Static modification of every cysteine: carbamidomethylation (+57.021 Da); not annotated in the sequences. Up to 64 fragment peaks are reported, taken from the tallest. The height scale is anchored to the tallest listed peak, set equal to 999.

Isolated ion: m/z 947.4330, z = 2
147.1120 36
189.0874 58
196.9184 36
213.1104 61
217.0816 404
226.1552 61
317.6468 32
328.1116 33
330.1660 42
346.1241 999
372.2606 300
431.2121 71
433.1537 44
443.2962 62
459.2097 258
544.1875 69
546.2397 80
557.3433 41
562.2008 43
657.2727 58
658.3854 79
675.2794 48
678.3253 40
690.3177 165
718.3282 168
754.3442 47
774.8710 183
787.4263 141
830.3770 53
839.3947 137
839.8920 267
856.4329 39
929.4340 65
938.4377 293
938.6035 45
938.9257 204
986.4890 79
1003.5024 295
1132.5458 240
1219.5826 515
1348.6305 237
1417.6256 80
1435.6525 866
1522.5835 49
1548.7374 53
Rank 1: SEEISESESEETNAPKK
P(correct): 0.99
Modifications: none | Chemical formula: C76H124N20O36 | Intensity explained: 87% | Protein: Atrophin-1 (ATN1, P54259) | Location: 73-89 | Species: Homo sapiens | Residues the ladder does not order: S1-E2, S9-E10, P15-K16
Fragment ions: 147.1120 y1, 189.0874 a2, 217.0816 b2, 226.1552 int(PK), 328.1116 b3-18, 330.1660 int(EIS), 346.1241 b3, 372.2606 y3, 431.2121 a4, 433.1537 int(SESE), 443.2962 y4, 459.2097 b4, 546.2397 b5, 557.3433 y5, 657.2727 b6-18, 658.3854 y6, 675.2794 b6, 718.3282 y13^2, 774.8710 y14^2, 787.4263 y7, 830.3770 y15-18^2, 839.3947 y15^2, 839.8920 y15^2 M+1, 938.9257 parent-17^2, 986.4890 y9-17, 1003.5024 y9, 1132.5458 y10, 1219.5826 y11, 1348.6305 y12, 1417.6256 y13-18, 1435.6525 y13, 1522.5835 b14, 1548.7374 y14

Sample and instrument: The sample originates from Homo sapiens. Sample conditions: strain: U2OS; treatment: hydroxyurea; time: 24 h; extract: His10-SUMO-2 conjugate purification (denaturing). enzyme=trypsin. Dissociation method: HCD.